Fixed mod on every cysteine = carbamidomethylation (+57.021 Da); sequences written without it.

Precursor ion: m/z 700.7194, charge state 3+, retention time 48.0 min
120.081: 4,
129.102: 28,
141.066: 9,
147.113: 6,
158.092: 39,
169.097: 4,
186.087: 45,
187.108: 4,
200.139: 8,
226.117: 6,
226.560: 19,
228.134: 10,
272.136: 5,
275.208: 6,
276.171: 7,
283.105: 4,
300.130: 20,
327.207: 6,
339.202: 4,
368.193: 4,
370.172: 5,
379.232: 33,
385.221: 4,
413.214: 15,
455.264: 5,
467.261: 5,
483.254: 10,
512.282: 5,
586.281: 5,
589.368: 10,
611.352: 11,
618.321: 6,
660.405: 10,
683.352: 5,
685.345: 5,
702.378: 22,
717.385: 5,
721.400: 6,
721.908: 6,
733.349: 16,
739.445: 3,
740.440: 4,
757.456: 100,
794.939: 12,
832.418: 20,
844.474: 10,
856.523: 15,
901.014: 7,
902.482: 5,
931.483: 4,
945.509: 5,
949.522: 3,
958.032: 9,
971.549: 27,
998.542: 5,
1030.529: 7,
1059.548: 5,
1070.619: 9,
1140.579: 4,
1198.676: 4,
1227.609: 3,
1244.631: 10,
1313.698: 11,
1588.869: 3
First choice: NANLVFKDQVDVPASNLKK
Confidence: 0.99
Alternative assignments: nothing close
Elemental formula: C93H154N26O29
Calculated monoisotopic mass: 2099.1375 Da
Precursor error: -0.5 ppm
Bond coverage: 15 of 18
Source protein: Small ribosomal subunit protein uS8 (rpsH, H9UD83)
Protein positions: 15-33
Protein's organism: Fervidobacterium pennivorans
Residues whose order the peaks leave open: N1-A2, S15-L17
Peaks accounted for: 757.456: y7; 186.087: b2; 158.092: a2; 379.232: y7 2+; 129.102: y1-H2O; 971.549: y9; 300.130: b3; 856.523: y8; 413.214: b4; 794.939: y14 2+; 611.352: PASNLK internal; 1313.698: y12; 1244.631: b11; 660.405: y6; 589.368: y5; 483.254: PASNL internal; 228.134: NL internal; 844.474: y15 2+; 958.032: y17 2+; 1070.619: y10; 200.139: NL-CO internal; 1030.529: b9; 901.014: y16 2+; 276.171: FK internal; 721.908: y13 2+ isotope; 275.208: y2; 721.400: y13 2+; 147.113: y1; 370.172: PASN internal; 272.136: a3; 512.282: b5; 902.482: b8; 283.105: b3-NH3; 169.097: PA internal; 385.221: b7-H2O 2+; 1198.676: y11; 120.081: F immonium; 739.445: y7-H2O; 1227.609: b11-NH3; 949.522: y17-NH3 2+; 1588.869: y14

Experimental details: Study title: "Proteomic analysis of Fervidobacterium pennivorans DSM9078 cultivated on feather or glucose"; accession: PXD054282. The origin of the sample is Fervidobacterium pennivorans DSM 9078. Sample details: strain: DSM 9078; genome: CP003260. Enzyme used for proteolysis: trypsin. Data acquired on Orbitrap Exploris 480.